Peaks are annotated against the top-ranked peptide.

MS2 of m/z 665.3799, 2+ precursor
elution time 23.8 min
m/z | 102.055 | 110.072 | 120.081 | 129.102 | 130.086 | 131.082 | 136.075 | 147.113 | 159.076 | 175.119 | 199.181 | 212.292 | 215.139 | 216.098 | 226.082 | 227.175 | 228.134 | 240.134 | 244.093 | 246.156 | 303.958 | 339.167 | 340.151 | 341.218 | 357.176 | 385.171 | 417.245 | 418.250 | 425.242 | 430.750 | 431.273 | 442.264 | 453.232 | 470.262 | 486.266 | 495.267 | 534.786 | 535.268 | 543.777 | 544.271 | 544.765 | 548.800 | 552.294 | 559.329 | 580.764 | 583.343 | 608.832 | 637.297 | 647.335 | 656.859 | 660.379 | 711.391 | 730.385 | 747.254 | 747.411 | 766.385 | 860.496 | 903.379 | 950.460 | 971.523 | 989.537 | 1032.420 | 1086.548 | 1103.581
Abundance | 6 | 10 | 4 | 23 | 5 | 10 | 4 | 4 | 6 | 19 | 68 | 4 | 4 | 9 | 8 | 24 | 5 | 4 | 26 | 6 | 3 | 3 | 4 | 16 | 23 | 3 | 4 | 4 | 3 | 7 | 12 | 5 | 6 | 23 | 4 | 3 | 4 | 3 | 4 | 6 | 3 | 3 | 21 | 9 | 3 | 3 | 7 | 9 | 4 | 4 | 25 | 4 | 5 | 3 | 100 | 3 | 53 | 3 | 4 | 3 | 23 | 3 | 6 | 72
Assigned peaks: y1 = 175.119, y2 = 246.156, y3 = 431.273, y4 = 559.329, y5 = 660.379, y6 = 747.411, y7 = 860.496, y7 2+ = 430.750, y8 = 989.537, y8 2+ = 495.267, y9 = 1103.581, y9 2+ = 552.294, y10 2+ = 608.832, b2 = 227.175, b3 = 341.218, b4 = 470.262, b5 = 583.343, y6-NH3 = 730.385, y8-H2O = 971.523, y8-H2O 2+ = 486.266, y9-NH3 = 1086.548, y9-NH3 2+ = 543.777, b4-NH3 = 453.232, a2 = 199.181, a4 = 442.264, precursor-NH3 2+ = 656.859, int NE-CO = 216.098, int NE-H2O = 226.082, int IN = 228.134, int NE = 244.093, int INE-H2O = 339.167, int INE = 357.176, immonium E = 102.055
Likeliest peptide: LINELSTQK[Carbamidomethyl]AR, strong
Modified residues: carbamidomethylation on K9
Monoisotopic mass: 1328.7412 Da
Mass error: +3.0 ppm
Backbone bonds with an ion: 10 of 10
Neutral mass: 1328.745 Da
Residues whose order the peaks leave open: none

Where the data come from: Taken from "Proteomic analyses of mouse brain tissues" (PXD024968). The sample comes from Mus musculus. Proteolytic enzyme: trypsin. Acquisition: HCD on Q Exactive HF.